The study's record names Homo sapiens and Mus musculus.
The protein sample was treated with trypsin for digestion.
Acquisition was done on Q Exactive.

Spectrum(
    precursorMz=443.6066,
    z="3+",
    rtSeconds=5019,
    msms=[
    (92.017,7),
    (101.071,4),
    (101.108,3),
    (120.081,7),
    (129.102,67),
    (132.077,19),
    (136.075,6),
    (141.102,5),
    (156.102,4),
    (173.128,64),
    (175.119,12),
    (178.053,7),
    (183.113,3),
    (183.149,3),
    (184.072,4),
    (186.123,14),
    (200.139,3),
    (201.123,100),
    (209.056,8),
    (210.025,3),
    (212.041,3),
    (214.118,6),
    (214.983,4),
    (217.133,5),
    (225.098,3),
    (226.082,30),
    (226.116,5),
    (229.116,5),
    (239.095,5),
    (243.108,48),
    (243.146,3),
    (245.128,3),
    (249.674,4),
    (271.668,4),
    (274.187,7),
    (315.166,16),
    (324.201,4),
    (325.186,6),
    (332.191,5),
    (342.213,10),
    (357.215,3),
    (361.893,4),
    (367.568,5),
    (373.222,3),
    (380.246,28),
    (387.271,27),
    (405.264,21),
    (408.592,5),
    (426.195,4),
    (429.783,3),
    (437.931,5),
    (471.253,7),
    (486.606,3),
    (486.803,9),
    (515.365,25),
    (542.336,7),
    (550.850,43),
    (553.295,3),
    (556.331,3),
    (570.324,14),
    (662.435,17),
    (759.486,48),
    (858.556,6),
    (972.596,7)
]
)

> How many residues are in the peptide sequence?
11 residues long.

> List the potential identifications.
DIKNVPFKIVR, probability 99%

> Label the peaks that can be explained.
a2 at 201.123, y6 at 759.486, y9++ at 550.850, y6++ at 380.246, y3 at 387.271, y4 at 515.365, y10+++ at 405.264, y5 at 662.435, b5 at 570.324, internal-NV-CO at 186.123, y1 at 175.119, internal-KNV at 342.213, y8++ at 486.803, Imm-F at 120.081, y2 at 274.187, y9-NH3++ at 542.336, y8 at 972.596, b4 at 471.253, internal-NV at 214.118, y7 at 858.556, b6-H2O++ at 325.186, internal-PF-CO at 217.133, precursor-NH3+++ at 437.931, y9+++ at 367.568, b2 at 229.116, y4-NH3++ at 249.674, internal-PFK at 373.222, internal-PF at 245.128, Imm-K at 101.108, b3 at 357.215, y7++ at 429.783, internal-KN at 243.146, b5-NH3 at 553.295